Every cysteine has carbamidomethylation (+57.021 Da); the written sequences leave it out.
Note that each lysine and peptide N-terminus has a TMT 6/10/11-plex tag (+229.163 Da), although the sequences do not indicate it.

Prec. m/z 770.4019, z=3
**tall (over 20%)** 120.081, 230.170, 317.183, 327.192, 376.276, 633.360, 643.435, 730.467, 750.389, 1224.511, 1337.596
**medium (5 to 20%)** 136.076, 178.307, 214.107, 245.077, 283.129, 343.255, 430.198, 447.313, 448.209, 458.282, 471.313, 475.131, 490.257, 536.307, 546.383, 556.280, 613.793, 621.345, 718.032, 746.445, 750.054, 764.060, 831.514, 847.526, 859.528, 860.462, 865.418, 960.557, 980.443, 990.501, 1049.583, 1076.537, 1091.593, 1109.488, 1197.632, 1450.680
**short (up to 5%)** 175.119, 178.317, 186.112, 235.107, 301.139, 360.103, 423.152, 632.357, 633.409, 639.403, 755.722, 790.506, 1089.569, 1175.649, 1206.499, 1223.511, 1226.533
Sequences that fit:
1. LDYEDDEDLILLPCK - 90%
Modified residues: only the fixed ones
Chemical formula: C97[13C]8H167N19[15N]2O34S
Calculated monoisotopic mass: 2308.1914 Da
Precursor mass error: -3.3 ppm
Measured neutral mass: 2308.184 Da
Order not fixed by the main ion series: none
Labelled peaks:
- 633.36: y3
- 1224.51: b8
- 376.28: y1
- 1337.60: b9
- 317.18: y3 2+
- 230.17: tag ion
- 750.39: b4
- 536.31: y2
- 746.45: y4
- 980.44: b6
- 865.42: b5
- 136.08: immonium Y
- 859.53: y5
- 458.28: b2
- 1450.68: b10
- 343.26: b1
- 621.35: b3
- 1109.49: b7
- 245.08: int ED
- 475.13: int DDED
- 360.10: int EDD
- 1206.50: b8-H2O

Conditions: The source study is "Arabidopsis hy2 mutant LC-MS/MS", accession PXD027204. Sampled organism(s): Arabidopsis thaliana. Proteolysis was carried out with trypsin. Instrument: Orbitrap Fusion Lumos; fragmentation: HCD.